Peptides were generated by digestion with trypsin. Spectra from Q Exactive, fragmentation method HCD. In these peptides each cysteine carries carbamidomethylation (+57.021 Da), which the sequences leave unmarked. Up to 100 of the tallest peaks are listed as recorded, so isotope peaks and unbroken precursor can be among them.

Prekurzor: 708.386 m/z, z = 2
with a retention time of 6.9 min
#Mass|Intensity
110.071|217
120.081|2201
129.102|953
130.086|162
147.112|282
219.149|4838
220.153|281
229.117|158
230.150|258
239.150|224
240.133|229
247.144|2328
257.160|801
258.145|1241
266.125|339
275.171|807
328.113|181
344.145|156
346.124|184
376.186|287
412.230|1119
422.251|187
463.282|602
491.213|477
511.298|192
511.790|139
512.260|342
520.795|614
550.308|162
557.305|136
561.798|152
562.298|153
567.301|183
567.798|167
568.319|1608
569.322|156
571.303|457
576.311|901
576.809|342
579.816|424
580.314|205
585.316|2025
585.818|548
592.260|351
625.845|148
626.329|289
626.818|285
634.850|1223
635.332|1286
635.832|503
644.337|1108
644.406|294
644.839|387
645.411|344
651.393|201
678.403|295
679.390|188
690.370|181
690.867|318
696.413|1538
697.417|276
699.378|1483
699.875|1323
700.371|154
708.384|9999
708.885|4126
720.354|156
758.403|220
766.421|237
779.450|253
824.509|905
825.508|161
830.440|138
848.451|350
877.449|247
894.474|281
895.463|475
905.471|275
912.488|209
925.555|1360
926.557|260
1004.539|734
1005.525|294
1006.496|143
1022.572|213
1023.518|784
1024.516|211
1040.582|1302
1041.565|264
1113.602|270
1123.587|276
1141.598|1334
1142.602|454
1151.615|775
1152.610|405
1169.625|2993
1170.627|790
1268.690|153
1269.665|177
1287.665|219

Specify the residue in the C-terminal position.
Lysine, written K.

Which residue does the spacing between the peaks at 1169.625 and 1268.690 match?
Peak-to-peak difference 99.065; matches valine (V), residue mass 99.068.

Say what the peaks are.
y1 at 147.112 | y2 at 275.171 | y3 at 412.230 | y4 at 511.298 | y5 at 568.319 | y6 at 696.413 | y7 at 824.509 | y8 at 925.555 | y8^2 at 463.282 | y9 at 1040.582 | y9^2 at 520.795 | y10 at 1169.625 | y10^2 at 585.316 | y11 at 1268.690 | y11^2 at 634.850 | b2 at 247.144 | b3 at 376.186 | b4 at 491.213 | b5 at 592.260 | b6 at 720.354 | b7 at 848.451 | b8 at 905.471 | b9 at 1004.539 | b10 at 1141.598 | b10^2 at 571.303 | b11 at 1269.665 | b11^2 at 635.332 | y1-H2O at 129.102 | y1-NH3 at 130.086 | y2-H2O at 257.160 | y2-NH3 at 258.145 | y6-NH3 at 679.390 | y9-H2O at 1022.572 | y9-H2O^2 at 511.790 | y10-H2O at 1151.615 | y10-H2O^2 at 576.311 | y11-H2O^2 at 625.845 | b7-H2O at 830.440 | b10-H2O at 1123.587 | b10-H2O^2 at 562.298 | b11-H2O^2 at 626.329 | b11-NH3^2 at 626.818 | a2 at 219.149 | a10 at 1113.602 | precursor-H2O^2 at 699.378 | precursor^2 at 708.384 | internal VE at 229.117 | internal TK at 230.150 | internal HQ at 266.125 | internal EDT-H2O at 328.113 | internal VED at 344.145 | internal EDT at 346.124 | internal KGVH at 422.251 | Imm-H at 110.071 | Imm-F at 120.081 | a2+i at 220.153 | y5+i at 569.322 | y10-H2O^2+i at 576.809 | y10^2+i at 585.818 | b11^2+i at 635.832 | y6+i at 697.417 | precursor-H2O^2+i at 699.875 | precursor-H2O^2+2i at 700.371 | precursor^2+i at 708.885 | y7+i at 825.508 | y8+i at 926.557 | b10+i at 1142.602 | y10-H2O+i at 1152.610 | y10+i at 1170.627

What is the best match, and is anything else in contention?
FVEDTKKGVHQK [almost certain, 99%]

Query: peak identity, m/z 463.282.
m/z 463.282 is assigned as y8^2, that is, the last 8 residues (TKKGVHQK), charge 2+.

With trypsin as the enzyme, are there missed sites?
Missed cleavage count: 2; located after K6 and K7.